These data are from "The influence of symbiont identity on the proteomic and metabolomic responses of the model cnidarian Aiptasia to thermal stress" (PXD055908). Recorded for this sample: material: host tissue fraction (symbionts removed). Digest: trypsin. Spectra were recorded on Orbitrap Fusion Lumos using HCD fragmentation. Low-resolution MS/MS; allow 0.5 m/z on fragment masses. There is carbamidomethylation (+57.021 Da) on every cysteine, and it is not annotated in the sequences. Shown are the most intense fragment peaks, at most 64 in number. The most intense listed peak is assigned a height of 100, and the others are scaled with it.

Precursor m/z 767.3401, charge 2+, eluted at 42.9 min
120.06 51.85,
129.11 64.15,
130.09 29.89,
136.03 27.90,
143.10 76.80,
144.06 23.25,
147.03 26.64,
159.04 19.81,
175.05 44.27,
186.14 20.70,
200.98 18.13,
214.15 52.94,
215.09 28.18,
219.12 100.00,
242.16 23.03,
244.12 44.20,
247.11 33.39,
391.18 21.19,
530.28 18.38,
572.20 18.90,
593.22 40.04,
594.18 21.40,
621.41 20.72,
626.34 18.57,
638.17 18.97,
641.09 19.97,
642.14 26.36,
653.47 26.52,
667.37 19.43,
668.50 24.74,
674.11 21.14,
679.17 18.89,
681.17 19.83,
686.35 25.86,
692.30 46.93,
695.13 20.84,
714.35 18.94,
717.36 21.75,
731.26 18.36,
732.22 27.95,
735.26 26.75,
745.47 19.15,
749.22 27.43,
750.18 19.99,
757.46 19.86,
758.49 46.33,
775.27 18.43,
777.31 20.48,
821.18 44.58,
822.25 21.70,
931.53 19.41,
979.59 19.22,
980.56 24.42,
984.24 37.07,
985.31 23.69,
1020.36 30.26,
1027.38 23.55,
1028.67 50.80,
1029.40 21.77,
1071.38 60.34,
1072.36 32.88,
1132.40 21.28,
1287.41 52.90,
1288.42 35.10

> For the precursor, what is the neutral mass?
From (m/z − 1.00728) × 2 we get 1532.666 Da.

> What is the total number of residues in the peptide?
13 residues long.

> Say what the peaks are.
y1 +R at 175.05 | y3 +TD at 391.18 | y5 +SD at 593.22 | y6 +V at 692.30 | y7 +E at 821.18 | y8 +Y at 984.24 | y9 +S at 1071.38 | y11 +SE at 1287.41 | b2 +FV at 247.11 | a2 at 219.12 | prec-18^2+ at 758.49 | immonium Y at 136.03 | y7 isotope at 822.25 | y8 isotope at 985.31 | y9 isotope at 1072.36 | y11 isotope at 1288.42

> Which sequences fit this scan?
1. FVSESYEVSDTDR | near certain, 99%

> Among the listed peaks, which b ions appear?
b2.

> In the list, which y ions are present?
y1, y3, y5, y6, y7, y8, y9 and y11.

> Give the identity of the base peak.
At m/z 219.12: a2, corresponding to the first 2 residues (FV), charge 1+, minus CO.